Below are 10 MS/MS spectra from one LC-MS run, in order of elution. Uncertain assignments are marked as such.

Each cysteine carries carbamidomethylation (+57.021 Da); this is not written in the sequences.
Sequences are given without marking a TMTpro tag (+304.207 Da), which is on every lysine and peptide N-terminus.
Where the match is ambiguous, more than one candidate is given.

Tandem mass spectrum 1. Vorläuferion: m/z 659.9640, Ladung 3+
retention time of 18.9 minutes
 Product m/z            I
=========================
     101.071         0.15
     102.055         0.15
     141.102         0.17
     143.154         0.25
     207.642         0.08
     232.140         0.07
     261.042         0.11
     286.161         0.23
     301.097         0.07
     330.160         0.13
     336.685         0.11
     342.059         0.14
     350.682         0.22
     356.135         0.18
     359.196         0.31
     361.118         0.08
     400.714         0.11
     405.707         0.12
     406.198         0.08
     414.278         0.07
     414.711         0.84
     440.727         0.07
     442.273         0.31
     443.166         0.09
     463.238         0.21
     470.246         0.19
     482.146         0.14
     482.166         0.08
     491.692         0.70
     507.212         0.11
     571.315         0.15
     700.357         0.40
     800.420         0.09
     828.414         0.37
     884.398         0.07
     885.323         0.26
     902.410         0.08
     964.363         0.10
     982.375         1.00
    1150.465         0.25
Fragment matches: 232.140 [y2], 470.246 [y4], 885.323 [y7], 443.166 [y7(2+)], 982.375 [y8], 491.692 [y8(2+)], 1150.465 [y10], 442.273 [b1], 571.315 [b2], 286.161 [b2(2+)], 700.357 [b3], 350.682 [b3(2+)], 828.414 [b4], 414.711 [b4(2+)], 463.238 [b5(2+)], 964.363 [y8-H2O], 405.707 [b4-H2O(2+)], 406.198 [b4-NH3(2+)], 414.278 [a1], 800.420 [a4], 101.071 [Imm-Q], 102.055 [Imm-E]
Putative IDs:
  HEEQPAPGY[Phospho]DTHGR [near certain, 99%]
Residues the ladder does not order: G8-D10, T11-H12, G13-R14

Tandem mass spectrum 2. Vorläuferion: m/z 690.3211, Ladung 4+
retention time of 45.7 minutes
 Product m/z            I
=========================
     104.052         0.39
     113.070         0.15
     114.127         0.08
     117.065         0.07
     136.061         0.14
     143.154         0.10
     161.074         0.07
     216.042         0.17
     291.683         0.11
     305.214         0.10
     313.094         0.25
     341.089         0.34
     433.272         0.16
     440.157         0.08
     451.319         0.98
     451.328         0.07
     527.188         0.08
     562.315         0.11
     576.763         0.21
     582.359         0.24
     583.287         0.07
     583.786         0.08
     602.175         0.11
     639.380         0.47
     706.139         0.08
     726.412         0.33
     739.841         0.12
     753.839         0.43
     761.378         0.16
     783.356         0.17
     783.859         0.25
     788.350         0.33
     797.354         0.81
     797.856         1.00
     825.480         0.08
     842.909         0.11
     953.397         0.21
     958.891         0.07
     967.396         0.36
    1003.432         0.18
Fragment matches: 451.319 [y1], 582.359 [y2], 291.683 [y2(2+)], 639.380 [y3], 726.412 [y4], 825.480 [y5], 583.287 [y7(2+)], 433.272 [b1], 562.315 [b2], 576.763 [b6(2+)], 753.839 [b9(2+)], 797.354 [b10(2+)], 967.396 [b12(2+)], 788.350 [b10-H2O(2+)], 958.891 [b12-NH3(2+)], 313.094 [internal PY[Phospho]-CO], 341.089 [internal PY[Phospho]], 440.157 [internal PY[Phospho]V], 527.188 [internal SPY[Phospho]V], 104.052 [Imm-M], 216.042 [Imm-Y(ph)], 305.214 [tag ion], 583.786 [y7(2+) 13C], 797.856 [b10(2+) 13C]
Putative IDs:
  QECNCRPQESPY[Phospho]VSGMK [very likely, 95%]
Residues the ladder does not order: C3-R6, P7-E9, P11-Y12

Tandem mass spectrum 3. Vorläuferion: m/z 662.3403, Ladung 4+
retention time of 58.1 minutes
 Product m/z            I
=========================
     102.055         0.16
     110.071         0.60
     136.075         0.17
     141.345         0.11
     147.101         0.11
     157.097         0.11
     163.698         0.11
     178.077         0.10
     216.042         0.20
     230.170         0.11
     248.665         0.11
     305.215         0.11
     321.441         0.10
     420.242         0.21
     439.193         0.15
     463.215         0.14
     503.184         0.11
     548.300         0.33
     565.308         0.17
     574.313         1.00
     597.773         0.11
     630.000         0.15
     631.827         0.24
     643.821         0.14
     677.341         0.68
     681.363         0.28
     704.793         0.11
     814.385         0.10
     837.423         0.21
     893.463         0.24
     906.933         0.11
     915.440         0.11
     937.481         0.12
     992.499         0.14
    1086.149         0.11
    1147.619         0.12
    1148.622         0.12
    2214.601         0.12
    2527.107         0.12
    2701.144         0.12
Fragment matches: 1147.619 [y6], 574.313 [y6(2+)], 631.827 [y7(2+)], 681.363 [y8(2+)], 893.463 [y12(2+)], 420.242 [b1], 548.300 [b2], 677.341 [b3], 565.308 [y6-H2O(2+)], 439.193 [internal SHVD], 102.055 [Imm-E], 110.071 [Imm-H], 136.075 [Imm-Y], 216.042 [Imm-Y(ph)], 305.215 [tag ion], 1148.622 [y6 13C]
Putative IDs:
  DQEPSLSSHVDPTKVY[Phospho]R [very likely, 90%]
Residues the ladder does not order: P4-S5, L6-H9, P12-R17

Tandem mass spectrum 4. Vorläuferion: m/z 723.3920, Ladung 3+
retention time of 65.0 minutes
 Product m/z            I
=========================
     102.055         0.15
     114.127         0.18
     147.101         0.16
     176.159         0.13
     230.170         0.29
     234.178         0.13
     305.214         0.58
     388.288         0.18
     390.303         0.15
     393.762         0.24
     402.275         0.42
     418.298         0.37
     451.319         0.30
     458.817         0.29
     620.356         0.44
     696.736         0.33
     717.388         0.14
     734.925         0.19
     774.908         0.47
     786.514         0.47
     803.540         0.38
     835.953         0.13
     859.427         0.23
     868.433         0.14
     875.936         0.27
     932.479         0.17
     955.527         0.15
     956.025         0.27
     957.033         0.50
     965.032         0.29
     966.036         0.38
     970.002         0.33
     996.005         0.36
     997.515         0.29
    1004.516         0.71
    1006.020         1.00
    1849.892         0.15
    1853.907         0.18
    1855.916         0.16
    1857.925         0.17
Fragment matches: 451.319 [y1], 803.540 [y4], 402.275 [y4(2+)], 458.817 [y5(2+)], 774.908 [y10(2+)], 875.936 [y12(2+)], 418.298 [b1], 620.356 [b3], 859.427 [b12(2+)], 786.514 [y4-NH3], 393.762 [y4-NH3(2+)], 390.303 [a1], 717.388 [precursor-H2O(3+)], 305.214 [tag ion]
Putative IDs:
  LSDSY[Phospho]SNTLPVRK [very likely, 90%]
Residues the ladder does not order: S2-D3, S4-T8, P10-R12

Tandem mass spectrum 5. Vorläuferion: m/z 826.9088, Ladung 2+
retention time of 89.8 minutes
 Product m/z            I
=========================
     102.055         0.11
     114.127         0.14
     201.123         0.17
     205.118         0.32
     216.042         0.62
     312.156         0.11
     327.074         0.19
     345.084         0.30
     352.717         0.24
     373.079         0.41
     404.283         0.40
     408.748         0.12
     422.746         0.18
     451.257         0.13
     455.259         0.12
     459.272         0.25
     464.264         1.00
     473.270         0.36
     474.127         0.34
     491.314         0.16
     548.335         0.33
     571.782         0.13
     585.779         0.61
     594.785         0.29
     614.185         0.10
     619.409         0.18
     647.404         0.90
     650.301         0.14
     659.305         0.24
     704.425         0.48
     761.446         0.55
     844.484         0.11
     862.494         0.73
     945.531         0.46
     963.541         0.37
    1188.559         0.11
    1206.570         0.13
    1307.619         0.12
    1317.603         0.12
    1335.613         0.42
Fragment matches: 205.118 [y2], 404.283 [b1], 491.314 [b2], 548.335 [b3], 647.404 [b4], 704.425 [b5], 761.446 [b6], 862.494 [b7], 963.541 [b8], 1206.570 [b9], 1335.613 [b10], 844.484 [b7-H2O], 945.531 [b8-H2O], 1188.559 [b9-H2O], 1317.603 [b10-H2O], 619.409 [a4], 1307.619 [a10], 201.123 [internal IS], 327.074 [internal TY[Phospho]-H2O], 345.084 [internal TY[Phospho]], 373.079 [internal Y[Phospho]E], 474.127 [internal TY[Phospho]E], 102.055 [Imm-E], 216.042 [Imm-Y(ph)]
Putative IDs:
  VSGVGGTTY[Phospho]EISV [near certain, 99%]
Residues the ladder does not order: S12-V13

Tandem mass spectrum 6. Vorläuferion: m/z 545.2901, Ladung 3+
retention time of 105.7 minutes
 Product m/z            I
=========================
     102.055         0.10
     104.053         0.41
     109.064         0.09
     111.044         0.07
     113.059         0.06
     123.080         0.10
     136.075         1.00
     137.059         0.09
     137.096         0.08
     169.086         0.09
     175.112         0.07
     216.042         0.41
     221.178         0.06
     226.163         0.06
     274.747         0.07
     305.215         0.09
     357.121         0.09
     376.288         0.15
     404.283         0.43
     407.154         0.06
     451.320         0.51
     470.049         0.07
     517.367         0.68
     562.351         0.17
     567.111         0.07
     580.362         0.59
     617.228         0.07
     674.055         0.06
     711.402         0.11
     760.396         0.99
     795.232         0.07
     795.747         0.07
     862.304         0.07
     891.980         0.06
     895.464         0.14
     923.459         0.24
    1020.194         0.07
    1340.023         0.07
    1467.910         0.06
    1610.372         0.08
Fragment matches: 451.320 [y1], 226.163 [y1(2+)], 580.362 [y2], 711.402 [y3], 404.283 [b1], 517.367 [b2], 760.396 [b3], 923.459 [b4], 562.351 [y2-H2O], 376.288 [a1], 895.464 [a4], 357.121 [internal LY[Phospho]], 102.055 [Imm-E], 104.053 [Imm-M], 136.075 [Imm-Y], 216.042 [Imm-Y(ph)], 305.215 [tag ion]
Putative IDs:
  VLY[Phospho]YMEK [near certain, 98%]
Residues the ladder does not order: none

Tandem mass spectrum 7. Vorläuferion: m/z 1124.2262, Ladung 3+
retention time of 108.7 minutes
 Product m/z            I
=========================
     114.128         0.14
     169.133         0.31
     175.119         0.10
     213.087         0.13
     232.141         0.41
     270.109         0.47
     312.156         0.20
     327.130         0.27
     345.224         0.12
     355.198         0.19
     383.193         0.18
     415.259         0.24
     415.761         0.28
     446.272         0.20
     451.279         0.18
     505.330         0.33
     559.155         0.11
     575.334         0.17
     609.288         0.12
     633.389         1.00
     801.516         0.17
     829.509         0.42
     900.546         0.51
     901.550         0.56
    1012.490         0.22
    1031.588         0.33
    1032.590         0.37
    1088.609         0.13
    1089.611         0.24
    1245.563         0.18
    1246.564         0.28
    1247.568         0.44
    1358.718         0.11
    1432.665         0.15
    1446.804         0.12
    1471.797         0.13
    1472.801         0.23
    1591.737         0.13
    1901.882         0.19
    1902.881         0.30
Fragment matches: 175.119 [y1], 232.141 [y2], 345.224 [y3], 446.272 [y4], 1245.563 [y10], 505.330 [b2], 633.389 [b3], 829.509 [b5], 900.546 [b6], 1031.588 [b7], 1088.609 [b8], 801.516 [a5], 270.109 [internal GPD], 312.156 [internal PVD], 327.130 [internal GPDG], 383.193 [internal PDGL], 559.155 [internal SNNY[Phospho]], 901.550 [b6 13C], 1032.590 [b7 13C], 1246.564 [y10 13C]
Putative IDs:
  TVQPVAMGPDGLPVDASSVSNNY[Phospho]IQTLGR [very likely, 90%]
Residues the ladder does not order: T1-V2, P4-V5, P9-V19, S20-Q25

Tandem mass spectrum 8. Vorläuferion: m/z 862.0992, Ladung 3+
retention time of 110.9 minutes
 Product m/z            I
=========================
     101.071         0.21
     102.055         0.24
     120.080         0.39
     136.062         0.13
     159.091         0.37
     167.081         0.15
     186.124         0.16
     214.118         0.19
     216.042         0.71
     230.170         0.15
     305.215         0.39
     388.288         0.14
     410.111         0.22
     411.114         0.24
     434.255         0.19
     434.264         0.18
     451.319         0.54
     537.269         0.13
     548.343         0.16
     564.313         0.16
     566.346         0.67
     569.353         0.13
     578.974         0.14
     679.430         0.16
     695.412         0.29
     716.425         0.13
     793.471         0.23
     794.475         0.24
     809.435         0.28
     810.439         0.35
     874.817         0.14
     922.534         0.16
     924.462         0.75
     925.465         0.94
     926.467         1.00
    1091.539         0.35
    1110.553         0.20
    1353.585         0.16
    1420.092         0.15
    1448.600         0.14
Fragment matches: 451.319 [y1], 566.346 [y2], 679.430 [y3], 793.471 [y4], 434.255 [b1], 809.435 [b4], 924.462 [b5], 101.071 [Imm-Q], 102.055 [Imm-E], 120.080 [Imm-F], 216.042 [Imm-Y(ph)], 305.215 [tag ion]
Putative IDs:
  ELFDDPSY[Phospho]VNVQNLDK [very likely, 85%]
  ELFDDPS[Phospho]YVNVQNLDK [long shot, 5%]
Residues the ladder does not order: L2-D4, P6-Q12

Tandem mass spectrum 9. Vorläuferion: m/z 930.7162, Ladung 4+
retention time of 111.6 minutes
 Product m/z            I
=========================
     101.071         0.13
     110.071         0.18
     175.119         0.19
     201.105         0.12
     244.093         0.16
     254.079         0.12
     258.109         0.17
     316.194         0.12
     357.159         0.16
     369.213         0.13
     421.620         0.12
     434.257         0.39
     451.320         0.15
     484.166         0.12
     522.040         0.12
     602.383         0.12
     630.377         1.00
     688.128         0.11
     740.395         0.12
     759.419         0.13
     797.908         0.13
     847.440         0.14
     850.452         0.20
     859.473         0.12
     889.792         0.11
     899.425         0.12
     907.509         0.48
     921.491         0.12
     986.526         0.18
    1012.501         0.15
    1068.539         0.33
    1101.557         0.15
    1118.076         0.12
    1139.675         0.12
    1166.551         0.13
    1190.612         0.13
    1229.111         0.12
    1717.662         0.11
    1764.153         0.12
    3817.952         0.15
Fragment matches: 175.119 [y1], 434.257 [b1], 630.377 [b3], 986.526 [b6], 1101.557 [b7], 602.383 [a3], 357.159 [internal PMQ], 101.071 [Imm-Q]
Putative IDs:
  EPVPMQDQEQVLNDTVDGKEIY[Phospho]NTIR [toss-up, 55%]

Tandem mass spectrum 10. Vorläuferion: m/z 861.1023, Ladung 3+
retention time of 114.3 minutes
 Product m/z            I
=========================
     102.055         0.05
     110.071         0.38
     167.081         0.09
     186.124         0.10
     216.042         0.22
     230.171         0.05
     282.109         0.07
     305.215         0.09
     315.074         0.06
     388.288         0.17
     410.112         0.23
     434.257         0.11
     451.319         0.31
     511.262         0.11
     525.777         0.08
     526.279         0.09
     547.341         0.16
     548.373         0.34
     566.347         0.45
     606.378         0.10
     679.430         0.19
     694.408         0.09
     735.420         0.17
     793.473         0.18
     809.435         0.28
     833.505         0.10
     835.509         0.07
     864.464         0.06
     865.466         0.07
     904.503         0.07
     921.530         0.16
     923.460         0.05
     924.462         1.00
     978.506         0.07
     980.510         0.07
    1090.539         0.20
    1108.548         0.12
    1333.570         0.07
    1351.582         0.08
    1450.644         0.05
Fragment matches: 451.319 [y1], 548.373 [y2], 833.505 [y5], 606.378 [b3], 735.420 [b4], 864.464 [b5], 978.506 [b6], 102.055 [Imm-E], 216.042 [Imm-Y(ph)], 305.215 [tag ion]
Putative IDs:
  STLEENAY[Phospho]EDIVGDLPK [very likely, 90%]
Residues the ladder does not order: S1-L3, A7-V12, G13-L15

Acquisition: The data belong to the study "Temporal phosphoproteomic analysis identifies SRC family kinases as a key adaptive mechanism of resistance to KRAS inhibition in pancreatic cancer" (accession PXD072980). Species sampled: Homo sapiens. Sample details: strain: SU.86.86; material: pancreatic cancer cells. Proteins were proteolysed with trypsin. The instrument was Orbitrap Exploris 480, and the fragmentation method was HCD.